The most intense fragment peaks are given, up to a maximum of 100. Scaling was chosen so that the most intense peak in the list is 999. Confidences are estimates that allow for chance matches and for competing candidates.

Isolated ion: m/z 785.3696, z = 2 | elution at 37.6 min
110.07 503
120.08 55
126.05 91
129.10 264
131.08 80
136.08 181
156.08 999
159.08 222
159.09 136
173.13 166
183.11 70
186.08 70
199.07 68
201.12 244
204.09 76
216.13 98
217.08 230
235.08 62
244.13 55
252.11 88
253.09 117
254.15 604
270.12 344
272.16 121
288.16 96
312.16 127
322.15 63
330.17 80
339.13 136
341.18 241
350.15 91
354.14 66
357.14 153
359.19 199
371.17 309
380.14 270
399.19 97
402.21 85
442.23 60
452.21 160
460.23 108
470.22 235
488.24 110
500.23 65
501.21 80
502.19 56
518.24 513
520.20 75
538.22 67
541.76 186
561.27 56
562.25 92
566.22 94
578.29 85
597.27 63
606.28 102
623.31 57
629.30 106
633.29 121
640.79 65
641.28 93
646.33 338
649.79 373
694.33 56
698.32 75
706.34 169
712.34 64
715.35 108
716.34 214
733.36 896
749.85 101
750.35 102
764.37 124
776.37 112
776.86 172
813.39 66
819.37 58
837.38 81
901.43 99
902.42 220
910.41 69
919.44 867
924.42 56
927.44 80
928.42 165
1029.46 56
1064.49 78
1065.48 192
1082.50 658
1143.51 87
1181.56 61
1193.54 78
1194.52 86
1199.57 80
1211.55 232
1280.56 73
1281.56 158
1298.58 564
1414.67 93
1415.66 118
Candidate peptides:
  ASISEYWSKFTNH [high]
PTMs: none
Precursor mass error: -0.8 ppm
Intensity explained: 84%
Bonds covered: 12 of 12
From protein: Uncharacterized protein LOC108253501 (LOC108253501, A0A1S4ELN8)
Protein positions: 23-35
Protein's organism: Diaphorina citri
Measured neutral mass: 1568.725 Da
Order not shown by the fragments: none
Interpreted peaks:
156.08 → y(1)
270.12 → y(2)
371.17 → y(3)
518.24 → y(4)
646.33 → y(5)
733.36 → y(6)
919.44 → y(7)
460.23 → y(7)(2+)
1082.50 → y(8)
541.76 → y(8)(2+)
1211.55 → y(9)
606.28 → y(9)(2+)
1298.58 → y(10)
649.79 → y(10)(2+)
706.34 → y(11)(2+)
749.85 → y(12)(2+)
159.08 → b(2)
272.16 → b(3)
359.19 → b(4)
488.24 → b(5)
837.38 → b(7)
924.42 → b(8)
1199.57 → b(10)
1414.67 → b(12)
252.11 → y(2)-H2O
253.09 → y(2)-NH3
354.14 → y(3)-NH3
500.23 → y(4)-H2O
501.21 → y(4)-NH3
629.30 → y(5)-NH3
715.35 → y(6)-H2O
716.34 → y(6)-NH3
901.43 → y(7)-H2O
902.42 → y(7)-NH3
1064.49 → y(8)-H2O
1065.48 → y(8)-NH3
1193.54 → y(9)-H2O
1194.52 → y(9)-NH3
597.27 → y(9)-H2O(2+)
1280.56 → y(10)-H2O
1281.56 → y(10)-NH3
640.79 → y(10)-H2O(2+)
641.28 → y(10)-NH3(2+)
254.15 → b(3)-H2O
341.18 → b(4)-H2O
470.22 → b(5)-H2O
633.29 → b(6)-H2O
819.37 → b(7)-H2O
1181.56 → b(10)-H2O
131.08 → a(2)
776.37 → prec-H2O(2+)
776.86 → prec-NH3(2+)
173.13 → int SI-CO
183.11 → int SI-H2O
199.07 → int SE-H2O
201.12 → int SI
216.13 → int SK
217.08 → int SE
288.16 → int SIS
312.16 → int ISE-H2O
322.15 → int YW-CO
330.17 → int ISE
350.15 → int YW
380.14 → int SEY
402.21 → int WSK
110.07 → H immonium
120.08 → F immonium
136.08 → Y immonium
159.09 → W immonium
750.35 → y(12)(2+)+i

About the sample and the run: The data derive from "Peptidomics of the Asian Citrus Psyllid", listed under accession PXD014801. Derived from Diaphorina citri. The study develops methods to extract endogenous peptides from the Asian citrus psyllid, the insect vector of the bacteria causing Huanglongbing, and describes its native peptidome with a focus on candidate neuropeptides. Phenol, chloroform/methanol and TCA/acetone extraction methods were compared. Peptides extracted with phenol, chloroform/methanol or TCA/acetone methods, separated by centrifugal ultrafiltration, desalted, and analysed by high-resolution LC-MS/MS on an Orbitrap Fusion Lumos. Sample preparation did not include digestion with a protease. The data come from Orbitrap Fusion Lumos.